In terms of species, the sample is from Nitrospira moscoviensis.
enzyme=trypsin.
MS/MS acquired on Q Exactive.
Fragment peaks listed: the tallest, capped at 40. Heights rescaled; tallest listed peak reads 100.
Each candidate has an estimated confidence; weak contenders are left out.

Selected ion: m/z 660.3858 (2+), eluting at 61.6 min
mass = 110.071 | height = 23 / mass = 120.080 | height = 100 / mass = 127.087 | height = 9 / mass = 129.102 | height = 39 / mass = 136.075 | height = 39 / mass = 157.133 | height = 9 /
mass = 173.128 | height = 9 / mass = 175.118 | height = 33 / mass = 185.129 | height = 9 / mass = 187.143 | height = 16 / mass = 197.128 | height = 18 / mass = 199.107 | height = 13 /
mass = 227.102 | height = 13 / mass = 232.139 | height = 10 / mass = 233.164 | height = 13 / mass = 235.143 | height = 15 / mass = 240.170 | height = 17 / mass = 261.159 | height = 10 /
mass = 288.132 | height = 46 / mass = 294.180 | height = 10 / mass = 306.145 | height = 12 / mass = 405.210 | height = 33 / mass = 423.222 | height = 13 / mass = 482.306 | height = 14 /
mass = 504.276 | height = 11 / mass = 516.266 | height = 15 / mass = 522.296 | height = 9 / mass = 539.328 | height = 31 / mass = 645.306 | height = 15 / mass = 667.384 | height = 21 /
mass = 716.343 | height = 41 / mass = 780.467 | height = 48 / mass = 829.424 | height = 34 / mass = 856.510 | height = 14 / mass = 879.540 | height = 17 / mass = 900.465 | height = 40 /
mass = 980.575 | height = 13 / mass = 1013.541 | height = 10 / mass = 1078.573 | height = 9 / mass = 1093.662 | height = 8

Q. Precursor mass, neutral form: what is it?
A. Mass (neutral) 1318.757 Da, computed as (m/z − 1.00728) × 2.

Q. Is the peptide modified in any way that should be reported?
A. No reportable modification.

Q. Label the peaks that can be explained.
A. 175.118 y1 +R; 482.306 y4 +PPL; 539.328 y5 +G; 667.384 y6 +Q; 780.467 y7 +L; 879.540 y8 +V; 980.575 y9 +T; 1093.662 y10 +L; 227.102 b2 +EP; 423.222 b4-H2O; 522.296 b5-H2O; 199.107 a2

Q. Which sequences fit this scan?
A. EPLTVLQGPPLR
Probability: 99%
Could also be: none
Further peaks fit a co-eluting peptide: GTFLALAEFHGR [z=2] - 232.139 y2; 306.145 b3; 516.266 y4; 645.306 y5; 716.343 y6; 829.424 y7; 900.465 y8; 1013.541 y9